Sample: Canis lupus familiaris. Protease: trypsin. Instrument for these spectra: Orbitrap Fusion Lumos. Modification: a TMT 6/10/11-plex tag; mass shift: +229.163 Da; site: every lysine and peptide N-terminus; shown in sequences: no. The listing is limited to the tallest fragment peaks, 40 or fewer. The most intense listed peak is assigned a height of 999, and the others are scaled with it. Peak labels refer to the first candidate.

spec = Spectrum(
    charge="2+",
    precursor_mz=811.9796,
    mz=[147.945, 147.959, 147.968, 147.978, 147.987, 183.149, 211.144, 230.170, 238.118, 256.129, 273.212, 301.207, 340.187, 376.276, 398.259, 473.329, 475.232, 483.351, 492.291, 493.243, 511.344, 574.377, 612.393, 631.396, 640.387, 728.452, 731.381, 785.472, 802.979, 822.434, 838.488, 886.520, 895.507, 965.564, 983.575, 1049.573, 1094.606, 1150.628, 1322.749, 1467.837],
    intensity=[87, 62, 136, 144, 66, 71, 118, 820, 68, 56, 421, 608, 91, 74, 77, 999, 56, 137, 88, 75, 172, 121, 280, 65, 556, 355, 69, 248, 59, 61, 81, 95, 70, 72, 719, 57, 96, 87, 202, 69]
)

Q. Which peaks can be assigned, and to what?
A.
y1: 376.28
y2: 473.33
y3: 574.38
y4: 631.40
y5: 728.45
y6: 785.47
y7: 886.52
y8: 983.58
y8²⁺: 492.29
y11: 1322.75
b1: 301.21
b2: 398.26
b3: 511.34
b4: 640.39
b6: 838.49
b7: 895.51
b9: 1049.57
b10: 1150.63
y8-H2O: 965.56
y9-H2O: 1094.61
a1: 273.21
a3: 483.35
a4: 612.39
prec-H2O²⁺: 802.98
int(PL-CO): 183.15
int(PL): 211.14
int(PTG-H2O): 238.12
int(PTG): 256.13
int(PLE): 340.19
tag ion: 230.17

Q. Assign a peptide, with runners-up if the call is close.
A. APLEPTGPGTPK
Probability: 0.99
Alternative assignments: n/a

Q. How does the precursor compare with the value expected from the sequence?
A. Theoretical m/z 811.9795; mass error +0.1 ppm.

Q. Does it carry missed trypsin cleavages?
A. None.

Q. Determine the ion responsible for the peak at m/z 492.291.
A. m/z 492.291 = y8²⁺; the last 8 residues (PTGPGTPK), charge 2+.

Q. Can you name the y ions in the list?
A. y1, y2, y3, y4, y5, y6, y7, y8 and y11.